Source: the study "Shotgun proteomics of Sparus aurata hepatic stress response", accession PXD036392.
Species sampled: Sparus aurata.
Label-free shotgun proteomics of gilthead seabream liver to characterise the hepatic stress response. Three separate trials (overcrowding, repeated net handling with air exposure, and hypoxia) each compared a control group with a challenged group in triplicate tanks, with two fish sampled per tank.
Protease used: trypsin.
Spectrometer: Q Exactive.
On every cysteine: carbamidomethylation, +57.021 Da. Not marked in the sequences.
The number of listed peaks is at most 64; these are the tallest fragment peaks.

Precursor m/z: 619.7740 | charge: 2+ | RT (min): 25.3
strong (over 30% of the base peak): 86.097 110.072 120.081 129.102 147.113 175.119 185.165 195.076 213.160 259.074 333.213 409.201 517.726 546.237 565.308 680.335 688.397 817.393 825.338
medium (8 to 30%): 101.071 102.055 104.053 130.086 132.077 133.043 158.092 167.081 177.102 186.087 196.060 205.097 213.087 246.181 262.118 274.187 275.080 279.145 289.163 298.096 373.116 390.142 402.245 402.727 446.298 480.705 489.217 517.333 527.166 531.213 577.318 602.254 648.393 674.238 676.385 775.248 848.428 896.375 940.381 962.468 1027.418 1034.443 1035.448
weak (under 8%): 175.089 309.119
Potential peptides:
- FGGCHDYQVR [99%]
PTMs: only the fixed ones | Calculated monoisotopic mass: 1237.5298 Da | Mass error: +2.9 ppm | Explained intensity: 49% | Residues the ladder does not order: none
Marked peaks: 101.07 [imm(Q)], 110.07 [imm(H)], 120.08 [imm(F)], 133.04 [imm(C(cam))], 158.09 [y1-NH3], 175.12 [y1], 177.10 [a2], 205.10 [b2], 262.12 [b3], 274.19 [y2], 275.08 [internal GGC], 298.10 [internal CH], 402.25 [y3], 409.20 [y6²⁺], 480.71 [y7-NH3²⁺], 489.22 [y7²⁺], 517.73 [y8²⁺], 546.24 [y9²⁺], 565.31 [y4], 674.24 [b6], 680.34 [y5], 817.39 [y6], 1034.44 [y8], 1035.45 [y8 13C]